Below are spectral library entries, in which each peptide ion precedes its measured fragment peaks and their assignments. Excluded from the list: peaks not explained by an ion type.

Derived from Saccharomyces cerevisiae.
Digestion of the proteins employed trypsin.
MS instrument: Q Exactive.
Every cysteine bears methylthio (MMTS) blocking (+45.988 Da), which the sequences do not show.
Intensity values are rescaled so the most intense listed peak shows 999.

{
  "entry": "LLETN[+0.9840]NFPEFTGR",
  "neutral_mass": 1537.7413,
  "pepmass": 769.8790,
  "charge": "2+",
  "peak_list": {"120.080": [160, "imm(F)"], "175.118": [171, "y1"], "199.179": [897, "a2"], "215.138": [119, "int. LE-CO"], "227.174": [600, "b2"], "230.075": [147, "int. N[+0.9840]N"], "232.140": [68, "y2"], "243.132": [115, "int. LE"], "331.123": [38, "int. TN[+0.9840]N"], "333.185": [160, "y3"], "356.217": [99, "b3"], "480.255": [149, "y4"], "609.293": [48, "y5"], "706.349": [999, "y6"], "853.413": [411, "y7"], "967.462": [374, "y8"], "1082.493": [381, "y9"], "1183.534": [449, "y10"], "1312.572": [266, "y11"]}
}
Probability: 0.98